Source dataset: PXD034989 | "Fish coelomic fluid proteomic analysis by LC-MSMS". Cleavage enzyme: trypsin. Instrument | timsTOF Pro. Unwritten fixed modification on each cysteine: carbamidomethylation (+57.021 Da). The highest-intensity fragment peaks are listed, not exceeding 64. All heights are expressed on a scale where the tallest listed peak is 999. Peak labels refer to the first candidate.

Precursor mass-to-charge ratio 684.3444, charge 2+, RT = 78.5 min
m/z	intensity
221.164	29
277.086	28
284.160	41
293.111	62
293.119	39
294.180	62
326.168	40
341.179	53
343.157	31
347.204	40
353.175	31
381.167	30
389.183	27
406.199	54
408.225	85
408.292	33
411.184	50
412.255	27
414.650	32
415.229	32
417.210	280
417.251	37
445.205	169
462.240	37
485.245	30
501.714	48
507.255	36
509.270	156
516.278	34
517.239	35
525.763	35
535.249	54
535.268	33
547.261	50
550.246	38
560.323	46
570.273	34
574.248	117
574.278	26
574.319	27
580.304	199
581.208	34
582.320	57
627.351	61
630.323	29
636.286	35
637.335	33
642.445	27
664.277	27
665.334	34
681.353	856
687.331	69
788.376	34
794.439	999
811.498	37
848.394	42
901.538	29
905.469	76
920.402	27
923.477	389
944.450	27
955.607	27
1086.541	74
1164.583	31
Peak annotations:
int YE: 293.111
y2: 294.180
y6^2+: 341.179
y3: 408.225
a4: 417.210
b4: 445.205
y8^2+: 462.240
y4: 509.270
y9-NH3^2+: 535.268
b5: 574.248
y5: 580.304
y6: 681.353
b6: 687.331
b7: 788.376
y7: 794.439
y8-H2O: 905.469
y8: 923.477
y9: 1086.541
Leading candidate: [-17.0265]-QGLYELTATNFK
Assignment confidence: 99%
Formula: C63H94N14O20
Theoretical neutral mass: 1366.6769 Da
Error: -1.9 ppm
Neutral mass: 1366.674 Da